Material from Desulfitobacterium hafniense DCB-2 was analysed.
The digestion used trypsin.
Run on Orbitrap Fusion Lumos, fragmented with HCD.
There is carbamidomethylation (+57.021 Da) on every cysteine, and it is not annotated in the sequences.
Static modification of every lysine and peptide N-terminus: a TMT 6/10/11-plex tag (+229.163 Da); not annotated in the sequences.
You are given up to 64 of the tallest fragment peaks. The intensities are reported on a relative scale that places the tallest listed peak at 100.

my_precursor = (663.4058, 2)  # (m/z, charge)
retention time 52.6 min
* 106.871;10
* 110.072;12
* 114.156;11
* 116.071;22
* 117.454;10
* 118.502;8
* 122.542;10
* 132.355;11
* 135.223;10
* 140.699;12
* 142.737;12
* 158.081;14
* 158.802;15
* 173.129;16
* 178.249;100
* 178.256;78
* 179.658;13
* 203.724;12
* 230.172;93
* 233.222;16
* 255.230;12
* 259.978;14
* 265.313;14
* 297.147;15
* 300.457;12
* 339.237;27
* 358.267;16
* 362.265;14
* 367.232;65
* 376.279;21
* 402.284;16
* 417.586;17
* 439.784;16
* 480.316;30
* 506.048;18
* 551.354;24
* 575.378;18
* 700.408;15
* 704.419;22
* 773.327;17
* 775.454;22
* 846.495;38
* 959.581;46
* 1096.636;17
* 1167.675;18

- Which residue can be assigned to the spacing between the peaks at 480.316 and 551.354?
  Spacing 71.038 -> alanine (A), residue mass 71.037.

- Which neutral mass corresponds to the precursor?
  1324.797 Da, from (m/z − 1.00728) × 2.

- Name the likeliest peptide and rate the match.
  HIAAEAQK
Reliability: 0.99

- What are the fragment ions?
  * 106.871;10 [unassigned]
* 110.072;12 [imm(H)]
* 114.156;11 [unassigned]
* 116.071;22 [unassigned]
* 117.454;10 [unassigned]
* 118.502;8 [unassigned]
* 122.542;10 [unassigned]
* 132.355;11 [unassigned]
* 135.223;10 [unassigned]
* 140.699;12 [unassigned]
* 142.737;12 [unassigned]
* 158.081;14 [unassigned]
* 158.802;15 [unassigned]
* 173.129;16 [unassigned]
* 178.249;100 [unassigned]
* 178.256;78 [unassigned]
* 179.658;13 [unassigned]
* 203.724;12 [unassigned]
* 230.172;93 [intact tag]
* 233.222;16 [unassigned]
* 255.230;12 [unassigned]
* 259.978;14 [unassigned]
* 265.313;14 [unassigned]
* 297.147;15 [unassigned]
* 300.457;12 [unassigned]
* 339.237;27 [a1]
* 358.267;16 [y1-H2O]
* 362.265;14 [unassigned]
* 367.232;65 [b1]
* 376.279;21 [y1]
* 402.284;16 [unassigned]
* 417.586;17 [unassigned]
* 439.784;16 [unassigned]
* 480.316;30 [b2]
* 506.048;18 [unassigned]
* 551.354;24 [b3]
* 575.378;18 [y3]
* 700.408;15 [unassigned]
* 704.419;22 [y4]
* 773.327;17 [unassigned]
* 775.454;22 [y5]
* 846.495;38 [y6]
* 959.581;46 [y7]
* 1096.636;17 [unassigned]
* 1167.675;18 [unassigned]

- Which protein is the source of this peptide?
  Protein RecA (recA, B8G068), residues 79 to 86.